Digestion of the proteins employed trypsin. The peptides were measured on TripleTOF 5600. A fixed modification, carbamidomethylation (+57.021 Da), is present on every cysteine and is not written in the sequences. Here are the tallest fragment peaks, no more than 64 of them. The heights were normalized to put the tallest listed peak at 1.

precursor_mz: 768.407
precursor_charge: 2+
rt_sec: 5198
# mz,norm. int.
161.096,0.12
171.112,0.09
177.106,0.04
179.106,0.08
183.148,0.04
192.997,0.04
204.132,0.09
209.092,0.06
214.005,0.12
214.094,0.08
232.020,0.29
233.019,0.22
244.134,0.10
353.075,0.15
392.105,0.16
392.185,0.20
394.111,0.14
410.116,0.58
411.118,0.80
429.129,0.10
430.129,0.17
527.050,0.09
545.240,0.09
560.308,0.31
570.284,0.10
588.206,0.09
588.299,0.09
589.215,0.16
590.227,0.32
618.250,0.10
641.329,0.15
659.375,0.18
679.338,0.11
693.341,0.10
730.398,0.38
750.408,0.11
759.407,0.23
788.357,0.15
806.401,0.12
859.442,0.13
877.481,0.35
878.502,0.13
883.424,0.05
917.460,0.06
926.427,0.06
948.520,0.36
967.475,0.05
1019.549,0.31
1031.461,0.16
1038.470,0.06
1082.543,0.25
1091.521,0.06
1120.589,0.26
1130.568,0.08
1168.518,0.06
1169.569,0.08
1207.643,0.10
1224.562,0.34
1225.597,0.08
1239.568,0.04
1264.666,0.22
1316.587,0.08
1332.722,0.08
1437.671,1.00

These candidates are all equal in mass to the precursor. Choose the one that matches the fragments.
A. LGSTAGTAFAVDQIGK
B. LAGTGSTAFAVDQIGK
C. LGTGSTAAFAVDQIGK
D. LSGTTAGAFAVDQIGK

Option C, LGTGSTAAFAVDQIGK.

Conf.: high
What each peak is: 204.132 -> y2, 560.308 -> y5, 659.375 -> y6, 730.398 -> y7, 877.481 -> y8, 948.520 -> y9, 1019.549 -> y10, 1120.589 -> y11, 1207.643 -> y12, 1264.666 -> y13, 171.112 -> b2, 588.299 -> b7, 806.401 -> b9, 1091.521 -> b12, 570.284 -> b7-18, 641.329 -> b8-18, 859.442 -> b10-18, 759.407 -> prec-18^2